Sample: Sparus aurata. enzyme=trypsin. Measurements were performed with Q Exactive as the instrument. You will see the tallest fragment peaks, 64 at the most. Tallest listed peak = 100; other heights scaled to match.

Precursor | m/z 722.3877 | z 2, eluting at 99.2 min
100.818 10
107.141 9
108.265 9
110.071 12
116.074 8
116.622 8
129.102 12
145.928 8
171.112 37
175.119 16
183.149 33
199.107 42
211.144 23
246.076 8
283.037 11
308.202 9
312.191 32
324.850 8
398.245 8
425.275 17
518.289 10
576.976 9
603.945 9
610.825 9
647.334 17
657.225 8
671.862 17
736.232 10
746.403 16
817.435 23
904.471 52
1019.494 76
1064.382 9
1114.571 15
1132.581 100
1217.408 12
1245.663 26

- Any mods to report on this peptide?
  No modifications to list.

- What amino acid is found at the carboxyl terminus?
  The residue is arginine (R).

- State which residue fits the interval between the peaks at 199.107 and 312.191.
  They sit 113.084 apart, and that matches leucine or isoleucine (L/I) (residue mass 113.084).

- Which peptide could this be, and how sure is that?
  TPILDSAVEETLR 99%

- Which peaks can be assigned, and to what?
  a(2) (171.11) | y(1) (175.12) | PI-CO internal (183.15) | b(2) (199.11) | PI internal (211.14) | b(3) (312.19) | b(4) (425.28) | y(4) (518.29) | y(5) (647.33) | y(12)(2+) (671.86) | y(6) (746.40) | y(7) (817.44) | y(8) (904.47) | y(9) (1019.49) | y(10)-H2O (1114.57) | y(10) (1132.58) | y(11) (1245.66)

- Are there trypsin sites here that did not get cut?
  The peptide contains none.

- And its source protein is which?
  Cytochrome P450 family 8 subfamily B member 1, tandem duplicate 3 (CYP8B1, A0A671Y8T3), residues 347 to 359.

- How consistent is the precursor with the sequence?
  Referenced to the computed m/z of 722.3881, the error is -0.6 ppm.